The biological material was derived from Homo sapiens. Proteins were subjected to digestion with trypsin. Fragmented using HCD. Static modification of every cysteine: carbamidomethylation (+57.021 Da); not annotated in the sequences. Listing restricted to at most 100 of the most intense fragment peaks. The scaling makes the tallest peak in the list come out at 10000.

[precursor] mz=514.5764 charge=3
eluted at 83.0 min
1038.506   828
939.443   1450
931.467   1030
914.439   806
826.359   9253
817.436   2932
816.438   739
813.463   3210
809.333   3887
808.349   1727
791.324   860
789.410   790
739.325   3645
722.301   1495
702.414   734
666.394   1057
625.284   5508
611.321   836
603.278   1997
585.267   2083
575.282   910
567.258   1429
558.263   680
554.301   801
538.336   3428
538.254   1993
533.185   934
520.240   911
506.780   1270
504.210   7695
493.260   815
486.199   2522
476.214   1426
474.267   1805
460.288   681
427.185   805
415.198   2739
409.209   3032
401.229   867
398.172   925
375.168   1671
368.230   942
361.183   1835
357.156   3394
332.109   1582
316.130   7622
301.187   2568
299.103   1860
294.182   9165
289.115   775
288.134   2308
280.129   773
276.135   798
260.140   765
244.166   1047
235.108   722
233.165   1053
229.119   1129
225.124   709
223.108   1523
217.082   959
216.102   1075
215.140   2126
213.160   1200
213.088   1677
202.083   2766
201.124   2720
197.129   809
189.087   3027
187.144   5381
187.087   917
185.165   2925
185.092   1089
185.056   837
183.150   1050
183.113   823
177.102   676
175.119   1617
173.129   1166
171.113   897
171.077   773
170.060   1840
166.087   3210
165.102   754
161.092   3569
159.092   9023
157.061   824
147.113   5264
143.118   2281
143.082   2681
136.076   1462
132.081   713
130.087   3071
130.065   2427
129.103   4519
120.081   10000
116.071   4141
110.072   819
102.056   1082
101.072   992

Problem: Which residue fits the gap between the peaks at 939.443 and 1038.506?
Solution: The gap is 99.063, which matches valine (V), residue mass 99.068.

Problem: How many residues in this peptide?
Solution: It has 13 residues.

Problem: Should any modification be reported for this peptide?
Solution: Nope.

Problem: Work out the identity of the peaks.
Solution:
147.113  y1+ +K
294.182  y2+ +F
409.209  y3+ +D
538.254  y4+ +E
625.284  y5+ +S
739.325  y6+ +N
826.359  y7+ +S
939.443  y8+ +I
1038.506  y9+ +V
189.087  b2+ +ST
375.168  b3+ +W
504.210  b4+ +E
603.278  b5+ +V
129.103  y1-H2O+
130.087  y1-NH3+
520.240  y4-H2O+
722.301  y6-NH3+
808.349  y7-H2O+
809.333  y7-NH3+
171.077  b2-H2O+
357.156  b3-H2O+
486.199  b4-H2O+
585.267  b5-H2O+
161.092  a2+
476.214  a4+
575.282  a5+
173.129  internal-IS-CO
183.113  internal-IS-H2O
185.165  internal-VI-CO
201.124  internal-IS
202.083  internal-SN
213.160  internal-VI
217.082  internal-SE
229.119  internal-EV
260.140  internal-TW-CO
288.134  internal-TW
289.115  internal-SNS
316.130  internal-WE
332.109  internal-SED
415.198  internal-WEV
102.056  immonium E
120.081  immonium F
159.092  immonium W

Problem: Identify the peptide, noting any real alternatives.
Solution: STWEVISNSEDFK (0.99)

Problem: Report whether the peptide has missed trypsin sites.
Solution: No site was missed.